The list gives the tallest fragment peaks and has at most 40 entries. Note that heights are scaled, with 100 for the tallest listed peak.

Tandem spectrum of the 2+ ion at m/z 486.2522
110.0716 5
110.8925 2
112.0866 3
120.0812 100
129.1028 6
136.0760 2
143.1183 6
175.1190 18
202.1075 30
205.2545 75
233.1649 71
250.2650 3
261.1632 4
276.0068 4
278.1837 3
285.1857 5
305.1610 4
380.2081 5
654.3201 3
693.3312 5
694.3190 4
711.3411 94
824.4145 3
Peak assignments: 175.1190 (y1 +R), 654.3201 (y6), 711.3411 (y7 +G), 305.1610 (y2-NH3), 693.3312 (y7-H2O), 694.3190 (y7-NH3), 233.1649 (a2), 112.0866 (imm. R-NH3), 120.0812 (imm. F)
Plausible peptides:
1. FIGSGSTFR | 0.99
Mods: none; Theoretical neutral mass: 970.4872 Da; Matched intensity: 66%; Bonds covered: 3 of 8; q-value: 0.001; Taxon: Pyrococcus furiosus; Precursor neutral mass: 970.490 Da

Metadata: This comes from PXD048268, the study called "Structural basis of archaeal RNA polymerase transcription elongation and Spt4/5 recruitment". Organism(s): Pyrococcus furiosus. Enzyme used for proteolysis: trypsin. MS used: Q Exactive HF.